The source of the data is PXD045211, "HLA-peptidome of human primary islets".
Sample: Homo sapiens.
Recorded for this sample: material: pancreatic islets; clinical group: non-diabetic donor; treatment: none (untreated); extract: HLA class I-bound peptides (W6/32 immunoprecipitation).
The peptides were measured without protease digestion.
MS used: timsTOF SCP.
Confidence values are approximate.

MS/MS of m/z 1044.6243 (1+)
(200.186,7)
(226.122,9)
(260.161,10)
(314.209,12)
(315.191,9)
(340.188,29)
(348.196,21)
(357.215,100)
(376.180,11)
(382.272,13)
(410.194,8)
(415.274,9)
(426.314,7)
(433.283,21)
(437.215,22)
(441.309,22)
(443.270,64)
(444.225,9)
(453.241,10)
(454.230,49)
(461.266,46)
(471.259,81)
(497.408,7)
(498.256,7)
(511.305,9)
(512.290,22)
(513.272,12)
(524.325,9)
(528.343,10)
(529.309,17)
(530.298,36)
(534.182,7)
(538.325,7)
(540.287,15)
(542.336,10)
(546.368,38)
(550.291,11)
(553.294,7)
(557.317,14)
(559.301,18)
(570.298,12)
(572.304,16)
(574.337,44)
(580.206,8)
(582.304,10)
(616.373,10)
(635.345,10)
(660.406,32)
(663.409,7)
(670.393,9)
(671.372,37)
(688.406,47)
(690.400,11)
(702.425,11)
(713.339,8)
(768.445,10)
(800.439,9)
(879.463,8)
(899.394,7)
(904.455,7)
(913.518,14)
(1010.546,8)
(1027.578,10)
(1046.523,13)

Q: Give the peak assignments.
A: 260.161 (y2), 357.215 (y3), 471.259 (y4), 314.209 (b3), 688.406 (b6), 913.518 (b8), 453.241 (y4-H2O), 454.230 (y4-NH3), 800.439 (y7-H2O), 443.270 (b4-H2O), 670.393 (b6-H2O), 660.406 (a6), 1027.578 (parent-NH3), 226.122 (int PQ), 348.196 (int LSF)

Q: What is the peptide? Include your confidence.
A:
1. LLSFINPQL | 99%